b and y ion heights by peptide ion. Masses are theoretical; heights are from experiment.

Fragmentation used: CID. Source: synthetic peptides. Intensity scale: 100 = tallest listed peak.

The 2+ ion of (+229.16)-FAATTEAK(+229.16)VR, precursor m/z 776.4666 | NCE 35
377.239 48 b1
448.276 55 b2
519.313 48 b3
552.832 3 y8^2
588.351 9 y9^2
620.361 27 b4
631.445 12 y3
639.877 36 b8^2
689.411 61 b9^2
702.482 100 y4
721.408 15 b5
831.525 24 y5
850.451 52 b6
921.488 9 b7
932.573 42 y6
1033.620 61 y7
1104.657 58 y8
1175.695 73 y9
1278.746 15 b8
1377.814 39 b9

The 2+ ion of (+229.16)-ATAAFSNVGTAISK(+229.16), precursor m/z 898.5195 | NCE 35
301.207 13 b1
376.276 20 y1
402.255 24 b2
463.308 53 y2
473.292 39 b3
544.329 67 b4
576.392 35 y3
647.429 28 y4
691.398 54 b5
748.477 20 y5
778.430 30 b6
805.498 100 y6
892.473 4 b7
904.567 21 y7
991.541 64 b8
1018.609 27 y8
1048.562 15 b9
1105.641 62 y9
1149.610 17 b10
1220.647 21 b11
1252.710 46 y10
1323.747 30 y11
1333.731 32 b12
1394.784 18 y12
1420.763 13 b13
1495.832 21 y13

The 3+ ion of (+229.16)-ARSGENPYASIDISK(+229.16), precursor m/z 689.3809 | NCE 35
232.158 1 y2^2
301.207 2 b1
365.706 5 b5^2
376.276 14 y1
422.727 10 b6^2
463.308 40 y2
471.254 12 b7^2
544.340 3 b3
552.785 33 b8^2
576.392 49 y3
588.304 38 b9^2
601.362 1 b4
611.848 3 y9^2
631.820 43 b10^2
668.869 6 y10^2
730.405 2 b5
745.875 100 b12^2
761.901 10 y12^2
802.418 24 b13^2
804.503 11 y5
805.417 4 y13^2
844.447 5 b6
845.934 8 b14^2
891.535 19 y6
962.572 11 y7
1104.564 1 b8
1175.601 2 b9
1222.688 3 y9
1262.633 3 b10
1336.731 1 y10

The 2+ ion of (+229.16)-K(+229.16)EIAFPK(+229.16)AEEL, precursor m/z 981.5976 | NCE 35
587.428 12 b1
688.387 4 y10^2
716.471 19 b2
751.489 30 b7^2
787.008 17 b8^2
818.482 3 y5
829.555 16 b3
851.529 55 b9^2
900.592 24 b4
915.535 100 y6
1047.660 37 b5
1062.603 16 y7
1133.640 17 y8
1246.724 13 y9
1375.767 11 y10

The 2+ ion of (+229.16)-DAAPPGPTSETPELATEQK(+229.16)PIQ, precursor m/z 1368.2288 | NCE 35
416.234 3 b2
487.271 9 b3
584.324 2 b4
714.471 3 y4
738.398 2 b6
842.530 3 y5
936.499 1 b8
971.572 2 y6
1028.044 2 y17^2
1072.620 5 y7
1076.570 2 y18^2
1125.097 100 y19^2
1143.657 5 y8
1152.573 6 b10
1160.615 2 y20^2
1190.126 27 b19^2
1238.652 2 b20^2
1253.621 7 b11
1256.741 4 y9
1295.194 6 b21^2
1479.716 3 b13
1482.837 15 y11
1583.884 7 y12
1592.801 2 b14
1663.838 3 b15
1712.927 1 y13
1799.959 2 y14
1893.928 4 b17
1998.059 2 y16